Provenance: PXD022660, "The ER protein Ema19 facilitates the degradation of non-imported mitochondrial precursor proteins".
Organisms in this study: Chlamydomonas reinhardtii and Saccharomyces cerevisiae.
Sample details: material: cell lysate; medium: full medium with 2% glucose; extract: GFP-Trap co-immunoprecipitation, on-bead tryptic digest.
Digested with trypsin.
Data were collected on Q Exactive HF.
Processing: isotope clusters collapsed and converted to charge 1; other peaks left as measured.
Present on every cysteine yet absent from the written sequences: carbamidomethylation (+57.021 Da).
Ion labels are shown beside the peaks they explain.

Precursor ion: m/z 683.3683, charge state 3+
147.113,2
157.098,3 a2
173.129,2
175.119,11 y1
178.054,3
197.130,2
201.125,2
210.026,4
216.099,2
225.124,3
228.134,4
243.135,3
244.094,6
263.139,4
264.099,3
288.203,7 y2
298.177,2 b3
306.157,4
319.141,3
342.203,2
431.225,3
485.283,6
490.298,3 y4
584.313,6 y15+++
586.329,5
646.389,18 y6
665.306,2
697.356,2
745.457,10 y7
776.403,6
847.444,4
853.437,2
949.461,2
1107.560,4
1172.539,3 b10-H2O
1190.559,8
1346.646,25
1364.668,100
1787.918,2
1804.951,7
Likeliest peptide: SPIYQHFSETLVGVTTIR, good, 90%
Mods: none
Calculated monoisotopic mass: 2047.0738 Da
Mass error: +4.5 ppm
Matched intensity: 22%
Taxon: Saccharomyces cerevisiae
Observed mass: 2047.083 Da
Residues the ladder does not order: S1-I3, Y4-L11, G13-V14